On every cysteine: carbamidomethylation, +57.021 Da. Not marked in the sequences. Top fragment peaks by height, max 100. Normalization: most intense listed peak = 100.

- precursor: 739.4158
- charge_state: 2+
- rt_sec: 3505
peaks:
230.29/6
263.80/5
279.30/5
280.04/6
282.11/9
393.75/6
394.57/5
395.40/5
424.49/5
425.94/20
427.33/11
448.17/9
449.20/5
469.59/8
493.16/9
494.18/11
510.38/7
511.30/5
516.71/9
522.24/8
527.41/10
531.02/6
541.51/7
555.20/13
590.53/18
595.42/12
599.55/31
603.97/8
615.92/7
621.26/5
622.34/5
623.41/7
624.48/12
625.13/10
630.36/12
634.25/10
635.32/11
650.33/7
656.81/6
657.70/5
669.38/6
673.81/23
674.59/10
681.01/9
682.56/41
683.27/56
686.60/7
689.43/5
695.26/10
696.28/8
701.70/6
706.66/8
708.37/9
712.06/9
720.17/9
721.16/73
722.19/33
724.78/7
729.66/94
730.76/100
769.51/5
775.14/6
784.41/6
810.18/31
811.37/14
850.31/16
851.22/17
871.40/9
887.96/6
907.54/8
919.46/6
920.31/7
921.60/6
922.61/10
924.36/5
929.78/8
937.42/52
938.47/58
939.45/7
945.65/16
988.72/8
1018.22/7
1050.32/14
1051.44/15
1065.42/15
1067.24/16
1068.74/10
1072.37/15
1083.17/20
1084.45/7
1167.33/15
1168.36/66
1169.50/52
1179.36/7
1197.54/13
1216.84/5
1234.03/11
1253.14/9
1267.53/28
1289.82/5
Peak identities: y4 494.18 | y5 622.34 | y7 810.18 | y8 938.47 | y8++ 469.59 | y9 1067.24 | y10 1168.36 | y11 1267.53 | y11++ 634.25 | y12++ 683.27 | b10 1083.17 | y8-H2O 920.31 | y9-NH3 1050.32 | b5-H2O 522.24 | b10-H2O 1065.42 | b11-NH3 1179.36 | y2 or a3 282.11 | y7 13C 811.37 | y8 13C 939.45 | y10 13C 1169.50
Likeliest peptide: IPVTEQTSQVIEK[+6.0201] - 99%
Molecular formula: C58[13C]6H110N16O23 | Theoretical neutral mass: 1476.8131 Da | Share of listed intensity explained: 29% | Protein match: Endoplasmic reticulum junction formation protein lunapark (Lnpk, Q7TQ95) | Protein's organism: Mus musculus | Measured neutral mass: 1476.817 Da

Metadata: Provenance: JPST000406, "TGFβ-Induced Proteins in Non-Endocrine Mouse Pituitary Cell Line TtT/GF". The sample under study is from Mus musculus. Sample conditions: strain: TtT/GF; material: cultured cells; silac mix: vehicle (light) and TGFβ (heavy); fraction: fraction 4. Protease for the digest: trypsin. Mass spectrometer used: LTQ Orbitrap. Fragment m/z values are accurate only to about 0.5.